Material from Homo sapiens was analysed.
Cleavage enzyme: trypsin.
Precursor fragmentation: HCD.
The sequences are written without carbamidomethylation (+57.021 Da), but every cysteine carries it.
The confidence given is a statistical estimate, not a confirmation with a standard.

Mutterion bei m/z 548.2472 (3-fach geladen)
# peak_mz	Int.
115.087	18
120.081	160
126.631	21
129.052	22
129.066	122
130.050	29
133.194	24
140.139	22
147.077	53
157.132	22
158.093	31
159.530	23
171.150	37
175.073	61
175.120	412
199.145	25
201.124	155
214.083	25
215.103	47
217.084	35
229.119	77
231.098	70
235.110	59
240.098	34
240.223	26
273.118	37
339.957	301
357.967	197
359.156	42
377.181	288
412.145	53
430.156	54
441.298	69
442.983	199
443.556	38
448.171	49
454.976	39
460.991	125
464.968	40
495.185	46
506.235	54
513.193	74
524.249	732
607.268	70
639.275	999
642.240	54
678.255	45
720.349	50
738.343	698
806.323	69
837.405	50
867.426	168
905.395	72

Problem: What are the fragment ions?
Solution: y1 175.120, y3 377.181, y4 524.249, y5 639.275, y6 738.343, y7 837.405, b2 175.073, b5 448.171, b7 678.255, b8 806.323, b9 905.395, y1-17 158.093, y2-17 273.118, y4-18 506.235, y6-18 720.349, b3-18 214.083, b5-18 430.156, a2 147.077, internal-VV-28 171.150, internal-VV 199.145, internal-VD 215.103, internal-SE 217.084, internal-ET 231.098, internal-FS 235.110, internal-TEQ 359.156, immonium F 120.081

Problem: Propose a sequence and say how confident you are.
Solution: SSGSETEQVVDFSDR
How sure: confident, 99%
Runners-up: nothing close

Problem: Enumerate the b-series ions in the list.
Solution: b2, b5, b7, b8 and b9.